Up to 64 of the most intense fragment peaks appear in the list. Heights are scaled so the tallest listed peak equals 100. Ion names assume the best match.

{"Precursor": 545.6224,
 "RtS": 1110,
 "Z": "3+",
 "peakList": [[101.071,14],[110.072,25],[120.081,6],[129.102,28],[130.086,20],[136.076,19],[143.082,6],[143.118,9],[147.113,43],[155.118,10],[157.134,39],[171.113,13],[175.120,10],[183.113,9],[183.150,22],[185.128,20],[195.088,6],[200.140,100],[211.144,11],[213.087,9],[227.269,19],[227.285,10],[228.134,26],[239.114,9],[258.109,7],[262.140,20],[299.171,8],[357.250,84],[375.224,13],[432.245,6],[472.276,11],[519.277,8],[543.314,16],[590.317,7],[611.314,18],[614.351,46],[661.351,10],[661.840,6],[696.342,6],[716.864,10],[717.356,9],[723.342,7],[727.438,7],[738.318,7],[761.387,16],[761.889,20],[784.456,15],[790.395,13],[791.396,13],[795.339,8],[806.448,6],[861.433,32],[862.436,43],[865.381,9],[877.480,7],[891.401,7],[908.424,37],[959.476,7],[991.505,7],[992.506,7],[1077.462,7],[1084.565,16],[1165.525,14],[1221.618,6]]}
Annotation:
ion	m/z
y1+ +K	147.113
y3+ +PI	357.250
y4+ +D	472.276
y5+ +A	543.314
y6+ +A	614.351
y7+ +L	727.438
y8+ +G	784.456
y11+ +GDQ	1084.565
y12+ +H	1221.618
y12++	611.314
y13++ +T	661.840
y15++ +AQ	761.387
b2+ +IA	185.128
b7+	723.342
b9+ +QG	908.424
y1-H2O+	129.102
y1-NH3+	130.086
y14-H2O++	716.864
y14-NH3++	717.356
b9-NH3+	891.401
a2+	157.134
internal AA	143.082
internal GL-CO	143.118
internal GL	171.113
internal PI-CO	183.150
internal HG	195.088
internal PI	211.144
internal DP	213.087
internal TH	239.114
internal AAD	258.109
internal QGL	299.171
imm Q	101.071
imm H	110.072
y15++ isotope	761.889
Candidate sequences: {"IAQTHGDQGLAADPIK": 0.99}
Modified residues: none; Elemental formula: C70H115N21O24; Explained intensity: 57%; Cleavages seen: 13 of 15; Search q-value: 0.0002; Measured neutral mass: 1633.845 Da; Cleavage: one end was not made by the enzyme

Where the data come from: Enzymatic digestion was performed using trypsin. Fragmentation technique: HCD.